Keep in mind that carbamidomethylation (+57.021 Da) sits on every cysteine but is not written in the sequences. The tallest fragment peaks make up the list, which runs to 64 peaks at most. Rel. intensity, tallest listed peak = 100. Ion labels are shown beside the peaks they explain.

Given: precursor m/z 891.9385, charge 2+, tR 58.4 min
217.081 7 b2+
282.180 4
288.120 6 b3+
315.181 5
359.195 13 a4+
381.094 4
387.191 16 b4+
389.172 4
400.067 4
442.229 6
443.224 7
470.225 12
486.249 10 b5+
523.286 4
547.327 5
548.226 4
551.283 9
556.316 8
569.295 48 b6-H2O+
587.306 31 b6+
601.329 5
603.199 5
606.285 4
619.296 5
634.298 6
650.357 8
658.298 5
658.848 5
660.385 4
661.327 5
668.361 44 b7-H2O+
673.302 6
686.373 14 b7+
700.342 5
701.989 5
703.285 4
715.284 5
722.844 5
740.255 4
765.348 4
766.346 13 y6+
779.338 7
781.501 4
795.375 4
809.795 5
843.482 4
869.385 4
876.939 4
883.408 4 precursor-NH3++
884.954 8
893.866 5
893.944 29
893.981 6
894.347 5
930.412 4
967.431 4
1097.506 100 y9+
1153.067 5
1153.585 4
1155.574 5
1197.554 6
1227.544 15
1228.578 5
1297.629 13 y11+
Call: SEAVVTVPAYFNDSQR
Confidence: 0.85
Also possible: n/a
Molecular formula: C78H119N21O27
Precursor mass error: +2.3 ppm
Explained intensity: 51%
Bond coverage: 7 of 15
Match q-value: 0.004
Measured neutral mass: 1781.862 Da
Peptide ends: one end was not made by the enzyme
Order not shown by the fragments: S1-E2, P8-Y10, F11-R16

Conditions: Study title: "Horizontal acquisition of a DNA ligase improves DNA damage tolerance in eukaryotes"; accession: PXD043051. Sample source (organism): Adineta vaga. Experimental condition: material: whole animal soluble protein extract. The proteins were cleaved with trypsin. Instrument: timsTOF Pro.